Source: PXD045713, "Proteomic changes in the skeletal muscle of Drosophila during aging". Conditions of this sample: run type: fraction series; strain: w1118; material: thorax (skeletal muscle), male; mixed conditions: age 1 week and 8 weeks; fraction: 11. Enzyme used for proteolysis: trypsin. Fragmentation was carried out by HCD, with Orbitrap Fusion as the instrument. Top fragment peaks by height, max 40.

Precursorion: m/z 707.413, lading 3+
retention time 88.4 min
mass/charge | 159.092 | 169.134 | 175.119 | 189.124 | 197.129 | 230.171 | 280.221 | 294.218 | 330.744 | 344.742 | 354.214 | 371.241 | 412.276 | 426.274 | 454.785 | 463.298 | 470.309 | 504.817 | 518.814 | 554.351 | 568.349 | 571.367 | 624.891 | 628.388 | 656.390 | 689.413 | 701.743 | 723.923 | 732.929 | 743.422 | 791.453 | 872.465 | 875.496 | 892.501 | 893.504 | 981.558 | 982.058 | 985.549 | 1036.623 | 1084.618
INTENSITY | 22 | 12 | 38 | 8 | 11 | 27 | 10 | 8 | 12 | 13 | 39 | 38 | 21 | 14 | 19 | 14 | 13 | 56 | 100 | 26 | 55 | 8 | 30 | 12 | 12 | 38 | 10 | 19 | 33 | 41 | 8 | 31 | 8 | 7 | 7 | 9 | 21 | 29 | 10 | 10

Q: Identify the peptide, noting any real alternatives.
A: [TMT6plex]-K[TMT6plex]TYGQVLESWVPVR (confidence 99%)

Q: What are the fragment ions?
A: 175.12 is y1, 371.24 is y3, 470.31 is y4, 656.39 is y5, 743.42 is y6, 872.47 is y7, 985.55 is y8, 1084.62 is y9, 294.22 is b1^2, 344.74 is b2^2, 426.27 is b3^2, 454.79 is b4^2, 1036.62 is b5, 518.81 is b5^2, 568.35 is b6^2, 624.89 is b7^2, 689.41 is b8^2, 732.93 is b9^2, 875.50 is b11^2, 354.21 is y3-17, 723.92 is b9-18^2, 701.74 is parent-17^3, 169.13 is VP-28 internal, 197.13 is VP internal, 159.09 is imm. W, 230.17 is intact tag

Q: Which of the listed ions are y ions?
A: y1, y3, y4, y5, y6, y7, y8 and y9.

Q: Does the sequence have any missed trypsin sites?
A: 1; cleavage was missed after K1.